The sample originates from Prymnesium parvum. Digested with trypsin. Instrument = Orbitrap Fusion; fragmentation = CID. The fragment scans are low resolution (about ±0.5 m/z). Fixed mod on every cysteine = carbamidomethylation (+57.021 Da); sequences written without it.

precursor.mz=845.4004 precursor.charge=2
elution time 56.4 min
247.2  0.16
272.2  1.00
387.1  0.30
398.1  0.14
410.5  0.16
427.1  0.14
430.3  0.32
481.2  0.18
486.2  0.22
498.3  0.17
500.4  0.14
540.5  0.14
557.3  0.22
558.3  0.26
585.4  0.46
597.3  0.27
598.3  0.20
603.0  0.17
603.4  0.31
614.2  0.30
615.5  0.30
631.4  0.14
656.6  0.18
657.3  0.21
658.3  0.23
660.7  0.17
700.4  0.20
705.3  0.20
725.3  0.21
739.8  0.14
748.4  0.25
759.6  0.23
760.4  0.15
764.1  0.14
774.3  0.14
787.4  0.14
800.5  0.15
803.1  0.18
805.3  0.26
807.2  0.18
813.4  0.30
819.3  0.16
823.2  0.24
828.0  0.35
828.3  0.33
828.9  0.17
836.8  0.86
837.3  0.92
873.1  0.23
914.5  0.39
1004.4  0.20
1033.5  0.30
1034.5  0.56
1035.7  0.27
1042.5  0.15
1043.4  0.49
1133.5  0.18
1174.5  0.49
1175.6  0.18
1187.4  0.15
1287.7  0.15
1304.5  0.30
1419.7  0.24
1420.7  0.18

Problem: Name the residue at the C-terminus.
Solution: R, arginine.

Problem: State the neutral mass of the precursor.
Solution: 1688.786 Da, obtained as 2 × (m/z − 1.00728).

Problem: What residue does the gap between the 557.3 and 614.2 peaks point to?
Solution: A difference of 56.9 is observed; it matches glycine (G), residue mass 57.0.

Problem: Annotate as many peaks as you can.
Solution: 272.2 y2, 387.1 y3, 486.2 y4, 557.3 y5, 614.2 y6, 1033.5 y10, 427.1 b4, 558.3 b5, 657.3 b6, 1133.5 b11, 597.3 y6-NH3, 800.5 b7-NH3, 1187.4 b12-NH3, 836.8 p-H2O++, 837.3 p-NH3++

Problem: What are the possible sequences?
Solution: QAQVMVCSTAGAVDPR
Assignment confidence: very high, 99%

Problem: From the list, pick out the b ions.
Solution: b4, b5, b6 and b11.

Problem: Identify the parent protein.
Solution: Uncharacterized protein (AB1Y20_013583, A0AB34IFI7), residues 2114 to 2129.

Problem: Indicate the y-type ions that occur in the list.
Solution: y2, y3, y4, y5, y6 and y10.